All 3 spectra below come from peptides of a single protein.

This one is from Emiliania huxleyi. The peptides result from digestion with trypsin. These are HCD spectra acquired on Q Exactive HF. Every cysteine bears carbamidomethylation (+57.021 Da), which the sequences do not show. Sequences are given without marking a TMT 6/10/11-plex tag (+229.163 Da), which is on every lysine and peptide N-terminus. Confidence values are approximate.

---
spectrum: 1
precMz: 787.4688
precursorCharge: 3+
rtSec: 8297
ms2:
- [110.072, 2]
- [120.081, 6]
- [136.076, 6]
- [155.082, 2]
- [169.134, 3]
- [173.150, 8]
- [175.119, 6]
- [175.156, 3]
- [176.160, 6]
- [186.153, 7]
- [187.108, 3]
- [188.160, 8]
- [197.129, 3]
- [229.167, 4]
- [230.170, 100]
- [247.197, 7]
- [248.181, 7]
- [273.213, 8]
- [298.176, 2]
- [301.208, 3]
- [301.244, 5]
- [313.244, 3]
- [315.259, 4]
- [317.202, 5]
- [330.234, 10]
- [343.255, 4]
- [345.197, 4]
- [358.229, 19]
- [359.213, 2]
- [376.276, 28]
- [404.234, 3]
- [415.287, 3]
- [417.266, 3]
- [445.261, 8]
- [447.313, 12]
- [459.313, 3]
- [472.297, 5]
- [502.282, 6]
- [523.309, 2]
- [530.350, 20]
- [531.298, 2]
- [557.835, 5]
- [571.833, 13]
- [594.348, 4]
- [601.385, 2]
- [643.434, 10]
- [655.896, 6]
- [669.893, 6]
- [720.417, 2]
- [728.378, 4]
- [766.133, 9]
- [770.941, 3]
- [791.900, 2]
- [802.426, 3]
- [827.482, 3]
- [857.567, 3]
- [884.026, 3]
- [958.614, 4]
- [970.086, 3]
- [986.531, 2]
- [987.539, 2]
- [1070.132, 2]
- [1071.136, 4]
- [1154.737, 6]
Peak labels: 376.28: y1; 447.31: y2; 594.35: y3; 358.23: b1; 445.26: b2; 502.28: b3; 728.38: b5; 571.83: b7(2+); 669.89: b9(2+); 720.42: b10(2+); 770.94: b11(2+); 827.48: b12(2+); 884.03: b13(2+); 530.35: y3-64; 643.43: y4-64; 857.57: y6-64; 958.61: y7-64; 1154.74: y9-64; 330.23: a1; 417.27: a2; 766.13: precursor-64(3+); 298.18: internal-PVT; 230.17: intact tag
Sequence: QSGPEGKPVTTLLM[Oxidation]AK
Confidence in the match: very high

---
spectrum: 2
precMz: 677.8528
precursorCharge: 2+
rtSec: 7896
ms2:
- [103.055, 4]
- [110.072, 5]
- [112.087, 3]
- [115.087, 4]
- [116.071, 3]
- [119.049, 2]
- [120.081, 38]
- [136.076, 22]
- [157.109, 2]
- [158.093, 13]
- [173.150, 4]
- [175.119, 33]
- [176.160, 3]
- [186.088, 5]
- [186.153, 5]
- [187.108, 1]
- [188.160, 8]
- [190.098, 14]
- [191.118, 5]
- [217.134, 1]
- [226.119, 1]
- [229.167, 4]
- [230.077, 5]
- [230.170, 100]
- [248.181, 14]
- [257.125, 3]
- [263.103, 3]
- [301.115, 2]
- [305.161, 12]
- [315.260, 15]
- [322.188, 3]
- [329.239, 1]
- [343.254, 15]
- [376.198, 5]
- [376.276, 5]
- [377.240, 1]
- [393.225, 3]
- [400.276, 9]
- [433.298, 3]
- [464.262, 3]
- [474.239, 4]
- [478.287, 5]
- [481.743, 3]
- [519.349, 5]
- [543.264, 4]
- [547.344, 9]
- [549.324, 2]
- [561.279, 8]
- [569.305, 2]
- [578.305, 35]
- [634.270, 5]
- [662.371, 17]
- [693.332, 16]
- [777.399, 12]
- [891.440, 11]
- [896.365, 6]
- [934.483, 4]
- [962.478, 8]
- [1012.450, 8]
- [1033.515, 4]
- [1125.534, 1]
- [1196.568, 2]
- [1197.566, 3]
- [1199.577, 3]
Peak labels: 175.12: y1; 322.19: y2; 393.23: y3; 464.26: y4; 578.31: y5; 693.33: y6; 1012.45: y9; 343.25: b1; 400.28: b2; 547.34: b3; 662.37: b4; 777.40: b5; 891.44: b6; 962.48: b7; 1033.52: b8; 157.11: y1-18; 158.09: y1-17; 305.16: y2-17; 376.20: y3-17; 561.28: y5-17; 315.26: a1; 519.35: a3; 934.48: a7; 186.09: internal-NA; 230.08: internal-DN; 257.13: internal-NAA; 263.10: internal-FD; 301.12: internal-DNA; 112.09: imm(R-17); 120.08: imm(F); 230.17: intact tag
Sequence: IGFDDNAAFR
Confidence in the match: very high

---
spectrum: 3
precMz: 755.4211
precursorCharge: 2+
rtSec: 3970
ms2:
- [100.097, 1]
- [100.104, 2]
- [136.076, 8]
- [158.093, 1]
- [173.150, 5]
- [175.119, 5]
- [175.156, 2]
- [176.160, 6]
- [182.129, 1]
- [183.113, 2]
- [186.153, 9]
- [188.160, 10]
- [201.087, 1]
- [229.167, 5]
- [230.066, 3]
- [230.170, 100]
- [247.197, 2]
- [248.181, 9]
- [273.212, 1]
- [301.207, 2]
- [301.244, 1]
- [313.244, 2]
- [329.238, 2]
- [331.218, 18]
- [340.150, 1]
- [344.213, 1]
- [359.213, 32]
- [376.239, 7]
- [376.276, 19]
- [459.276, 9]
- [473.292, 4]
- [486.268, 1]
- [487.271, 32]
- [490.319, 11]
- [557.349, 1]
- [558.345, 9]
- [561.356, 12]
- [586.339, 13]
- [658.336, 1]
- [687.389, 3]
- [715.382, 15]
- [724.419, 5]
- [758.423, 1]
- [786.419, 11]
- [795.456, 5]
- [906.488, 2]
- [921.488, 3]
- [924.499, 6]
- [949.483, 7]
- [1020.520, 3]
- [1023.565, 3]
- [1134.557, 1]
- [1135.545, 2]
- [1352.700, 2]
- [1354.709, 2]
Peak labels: 376.28: y1; 490.32: y2; 561.36: y3; 724.42: y4; 795.46: y5; 924.50: y6; 1023.57: y7; 359.21: b1; 487.27: b2; 586.34: b3; 715.38: b4; 786.42: b5; 949.48: b6; 1020.52: b7; 1134.56: b8; 473.29: y2-17; 906.49: y6-18; 331.22: a1; 459.28: a2; 558.35: a3; 687.39: a4; 758.42: a5; 921.49: a6; 201.09: internal-EA; 136.08: imm(Y); 230.17: intact tag
Sequence: EQVEAYANK
Confidence in the match: very high

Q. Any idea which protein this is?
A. Succinate--CoA ligase [ADP-forming] subunit beta, mitochondrial (EMIHUDRAFT_436533, R1C2C0).

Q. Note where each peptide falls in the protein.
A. EQVEAYANK (120-128), QSGPEGKPVTTLLMAK (138-153), IGFDDNAAFR (279-288).

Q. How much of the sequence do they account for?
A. Coverage by residue: 35 of 452 (8%).